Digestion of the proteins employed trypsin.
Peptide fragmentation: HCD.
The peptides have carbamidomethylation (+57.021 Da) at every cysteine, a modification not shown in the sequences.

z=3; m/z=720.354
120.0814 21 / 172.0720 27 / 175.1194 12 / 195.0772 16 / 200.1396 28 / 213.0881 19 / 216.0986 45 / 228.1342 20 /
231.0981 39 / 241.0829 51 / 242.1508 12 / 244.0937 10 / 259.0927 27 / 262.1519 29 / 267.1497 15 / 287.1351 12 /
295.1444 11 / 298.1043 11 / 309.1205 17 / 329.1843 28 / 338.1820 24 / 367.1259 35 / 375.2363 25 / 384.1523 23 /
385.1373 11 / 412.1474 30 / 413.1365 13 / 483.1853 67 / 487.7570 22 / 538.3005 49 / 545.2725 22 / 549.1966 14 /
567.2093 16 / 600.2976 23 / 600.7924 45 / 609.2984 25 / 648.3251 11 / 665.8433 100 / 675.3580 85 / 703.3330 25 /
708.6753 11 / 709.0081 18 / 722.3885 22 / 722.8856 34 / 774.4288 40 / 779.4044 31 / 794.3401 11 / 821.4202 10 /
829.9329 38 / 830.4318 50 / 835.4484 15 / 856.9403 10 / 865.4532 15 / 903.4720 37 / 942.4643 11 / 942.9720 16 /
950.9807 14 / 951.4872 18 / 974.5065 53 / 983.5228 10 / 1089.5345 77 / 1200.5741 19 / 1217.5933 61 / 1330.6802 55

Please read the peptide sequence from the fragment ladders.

Converting the precursor at m/z 720.354 (3+) to neutral mass gives 2158.040 Da.

Start at 19.018 (water plus a proton) and follow the y series from the C-terminus:
y1 175.1194: +156.1016 = R
y2 262.1519: +87.0325 = S
y3 375.2363: +113.0844 = L/I
y4 538.3005: +163.0642 = Y
y5 675.3580: +137.0575 = H
y6 774.4288: +99.0708 = V
y7 903.4720: +129.0432 = E
y8 974.5065: +71.0345 = A
y9 1089.5345: +115.0280 = D
y10 1217.5933: +128.0588 = Q
y11 1330.6802: +113.0869 = L/I
From the last y ion up to MH+: 828.37 = a stretch of undetermined residues

b ladder (N-terminus first), start = proton (1.007):
b2 259.0927: +258.0854 = a mass that would fit E + E
b 942.4643: +683.3716 = a stretch of undetermined residues

b 259.0927 plus y 1330.6802 differs from the neutral mass plus two protons by 570.28 = a stretch of undetermined residues

These singly charged ions give only part of the sequence: [258.0854 Da][570.28 Da]LQDAEVHYLSR. L is written for L/I.

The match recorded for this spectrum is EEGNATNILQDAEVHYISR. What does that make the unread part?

The gap of 258.0854 is EE, calculated 258.085.
The gap of 570.28 is GNATNI, calculated 570.276.
The whole peptide comes to 2158.029 Da, against 2158.040 measured.

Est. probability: 99%
What each peak is:
mz,ion
175.1194,y1
262.1519,y2
375.2363,y3
538.3005,y4
675.3580,y5
338.1820,y5++
774.4288,y6
903.4720,y7
974.5065,y8
487.7570,y8++
1089.5345,y9
545.2725,y9++
1217.5933,y10
609.2984,y10++
1330.6802,y11
665.8433,y11++
722.3885,y12++
779.4044,y13++
829.9329,y14++
865.4532,y15++
950.9807,y17++
259.0927,b2
942.4643,b9
1200.5741,y10-NH3
600.2976,y10-H2O++
600.7924,y10-NH3++
821.4202,y14-NH3++
856.9403,y15-NH3++
241.0829,b2-H2O
298.1043,b3-H2O
412.1474,b4-H2O
413.1365,b4-NH3
483.1853,b5-H2O
231.0981,a2
172.0720,GN internal
200.1396,NI-CO internal
216.0986,TN internal
228.1342,NI internal
242.1508,LQ internal
244.0937,QD internal
287.1351,NAT internal
329.1843,TNI internal
722.8856,y12++ isotope
830.4318,y14++ isotope
951.4872,y17++ isotope